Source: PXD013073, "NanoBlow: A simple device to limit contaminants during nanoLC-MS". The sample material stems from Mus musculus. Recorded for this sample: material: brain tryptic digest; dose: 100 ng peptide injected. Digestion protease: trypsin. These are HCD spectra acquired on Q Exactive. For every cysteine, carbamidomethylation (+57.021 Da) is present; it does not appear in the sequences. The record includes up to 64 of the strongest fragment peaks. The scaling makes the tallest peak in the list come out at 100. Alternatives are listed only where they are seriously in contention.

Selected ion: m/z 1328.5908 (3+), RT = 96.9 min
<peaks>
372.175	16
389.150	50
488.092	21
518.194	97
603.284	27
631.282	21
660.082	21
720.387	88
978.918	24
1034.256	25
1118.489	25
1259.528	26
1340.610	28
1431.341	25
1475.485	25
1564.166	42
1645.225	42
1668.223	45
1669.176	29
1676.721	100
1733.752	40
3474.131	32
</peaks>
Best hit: CVEELPEWNFDGSSTFQSEGSNSDM(ox)YLHPVAMFR as its M+1 isotope
Conf.: 20%
Not ruled out: CVEELPEWNFDGSSTFQSEGSNSN(deam)M(ox)YLHPVAMFR as its M+1 isotope 15%; CVEELPEWNFDGSSTFQSEGSN(deam)SNM(ox)YLHPVAMFR as its M+1 isotope 15%; CVEELPEWN(deam)FDGSSTFQSEGSNSNM(ox)YLHPVAMFR as its M+1 isotope 5%
Measured neutral mass: 3982.751 Da (M+1 peak)
Fragment annotation for the first candidate: 372.175 (internal EEL); 389.150 (b3+); 518.194 (b4+); 603.284 (a5+); 631.282 (b5+); 720.387 (y6+); 1668.223 (y29-NH3++); 1676.721 (y29++)